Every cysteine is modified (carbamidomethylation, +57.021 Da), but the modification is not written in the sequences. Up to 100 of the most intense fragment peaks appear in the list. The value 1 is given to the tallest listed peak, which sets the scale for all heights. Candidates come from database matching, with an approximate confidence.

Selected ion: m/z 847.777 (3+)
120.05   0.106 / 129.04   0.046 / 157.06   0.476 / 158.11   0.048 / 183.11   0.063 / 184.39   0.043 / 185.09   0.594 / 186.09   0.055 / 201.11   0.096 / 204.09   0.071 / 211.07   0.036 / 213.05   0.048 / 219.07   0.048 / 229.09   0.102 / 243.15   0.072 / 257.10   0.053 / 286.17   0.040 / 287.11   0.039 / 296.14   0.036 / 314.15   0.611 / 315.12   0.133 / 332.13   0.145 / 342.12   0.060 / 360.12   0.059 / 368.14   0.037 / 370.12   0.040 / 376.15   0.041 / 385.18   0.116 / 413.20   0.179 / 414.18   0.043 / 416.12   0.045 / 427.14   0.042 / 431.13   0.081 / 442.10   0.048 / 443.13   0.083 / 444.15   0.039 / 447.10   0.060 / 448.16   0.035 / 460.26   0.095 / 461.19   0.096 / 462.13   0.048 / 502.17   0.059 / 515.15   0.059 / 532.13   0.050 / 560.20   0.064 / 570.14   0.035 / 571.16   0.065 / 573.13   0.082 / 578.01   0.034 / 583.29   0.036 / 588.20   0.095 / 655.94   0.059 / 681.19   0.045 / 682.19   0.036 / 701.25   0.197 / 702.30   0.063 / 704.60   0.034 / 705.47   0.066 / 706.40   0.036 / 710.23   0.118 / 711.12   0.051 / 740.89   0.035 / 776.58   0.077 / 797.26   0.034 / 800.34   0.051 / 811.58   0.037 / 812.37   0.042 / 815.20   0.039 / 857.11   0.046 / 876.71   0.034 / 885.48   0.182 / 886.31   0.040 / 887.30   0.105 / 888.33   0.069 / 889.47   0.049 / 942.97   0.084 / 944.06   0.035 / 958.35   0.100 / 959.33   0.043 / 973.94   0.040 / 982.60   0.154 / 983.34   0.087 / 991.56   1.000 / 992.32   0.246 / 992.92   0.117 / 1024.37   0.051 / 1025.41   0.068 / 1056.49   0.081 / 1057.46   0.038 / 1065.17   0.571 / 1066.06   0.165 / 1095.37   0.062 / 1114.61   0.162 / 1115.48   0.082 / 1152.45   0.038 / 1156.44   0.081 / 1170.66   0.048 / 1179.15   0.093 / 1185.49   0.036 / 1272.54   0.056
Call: ALEVFPDFAAAHSNLASVLQQQGK
P(correct): 0.99
Share of listed intensity explained: 61%
Cleavages seen: 19 of 23
Protein's organism: Drosophila melanogaster
Precursor neutral mass: 2540.309 Da
Order not fixed by the main ion series: A1-L2, F8-A9, N14-L15, G23-K24
Assignments:
| m/z | ion |
|---|---|
| 120.05 | immonium F |
| 157.06 | a(2) |
| 185.09 | b(2) |
| 204.09 | y(2) |
| 286.17 | a(3) |
| 296.14 | b(3)-18 |
| 314.15 | b(3) |
| 332.13 | y(3) |
| 385.18 | a(4) |
| 413.20 | b(4) |
| 414.18 | b(4)+i |
| 443.13 | y(4)-17 |
| 460.26 | y(4) |
| 560.20 | b(5) |
| 588.20 | y(5) |
| 701.25 | y(6) |
| 702.30 | y(6)+i |
| 705.47 | y(13)(2+) |
| 740.89 | y(14)(2+) |
| 776.58 | y(15)(2+) |
| 800.34 | y(7) |
| 885.48 | y(17)(2+) |
| 887.30 | y(8) |
| 888.33 | y(8)+i |
| 942.97 | y(18)(2+) |
| 958.35 | y(9) |
| 959.33 | y(9)+i |
| 982.60 | y(19)-18(2+) |
| 991.56 | y(19)(2+) |
| 1056.49 | y(20)-17(2+) or y(20)-18(2+) |
| 1065.17 | y(20)(2+) |
| 1114.61 | y(21)(2+) or b(11)-18 |
| 1179.15 | y(22)(2+) |
| 1185.49 | y(11) |
| 1272.54 | y(12) |

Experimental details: The study's record names Drosophila melanogaster and Homo sapiens. Conditions of this sample: strain: S2. The proteins underwent trypsin digestion. Instrument used: Orbitrap Fusion. MS2 resolution: low (0.5 m/z tolerance).